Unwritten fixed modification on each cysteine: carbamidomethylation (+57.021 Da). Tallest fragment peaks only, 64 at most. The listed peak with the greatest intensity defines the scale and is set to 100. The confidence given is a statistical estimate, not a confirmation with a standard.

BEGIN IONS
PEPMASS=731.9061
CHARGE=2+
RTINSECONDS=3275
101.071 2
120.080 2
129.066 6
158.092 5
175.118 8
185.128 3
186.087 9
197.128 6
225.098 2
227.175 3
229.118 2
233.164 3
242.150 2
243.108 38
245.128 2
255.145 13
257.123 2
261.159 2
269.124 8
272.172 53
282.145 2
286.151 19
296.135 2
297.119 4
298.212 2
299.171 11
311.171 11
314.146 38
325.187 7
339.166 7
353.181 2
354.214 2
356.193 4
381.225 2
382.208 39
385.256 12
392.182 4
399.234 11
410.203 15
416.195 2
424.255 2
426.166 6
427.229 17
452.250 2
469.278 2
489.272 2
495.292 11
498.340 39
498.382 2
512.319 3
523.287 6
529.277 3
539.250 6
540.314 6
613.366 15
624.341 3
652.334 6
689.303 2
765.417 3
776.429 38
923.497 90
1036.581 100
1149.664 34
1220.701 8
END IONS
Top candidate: GANALLFYDLIPR
Estimated probability: 0.99
Mass error: -0.2 ppm
Share of listed intensity explained: 83%
Cleavages seen: 11 of 12
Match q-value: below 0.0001
Order not shown by the fragments: G1-A2
Fragment matches: a2 101.071, Imm-F 120.080, b2 129.066, y1-NH3 158.092, y1 175.118, int. AL 185.128, int. AN 186.087, b3-H2O 225.098, int. LL 227.175, int. DL 229.118, int. LF-CO 233.164, b3 243.108, y2-NH3 255.145, int. ANA 257.123, int. LF 261.159, y2 272.172, a4 286.151, b4-H2O 296.135, b4-NH3 297.119, int. ALL 298.212, int. NAL 299.171, b4 314.146, y3 385.256, int. YDL 392.182, a5 399.234, b5-NH3 410.203, int. FYD 426.166, b5 427.229, y4 498.340, a6 512.319, b6-NH3 523.287, int. LFYD 539.250, b6 540.314, y5 613.366, y6 776.429, y7 923.497, y8 1036.581, y9 1149.664, y10 1220.701

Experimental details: In terms of species, the sample is from Prevotella intermedia ATCC 25611 = DSM 20706. Sample conditions: strain: ATCC 25611; medium: brain-heart infusion and tryptic soy broth with hemin, vitamin K and cysteine; time: 24 h growth. Digestion protease: trypsin. Measured on Orbitrap Fusion Lumos.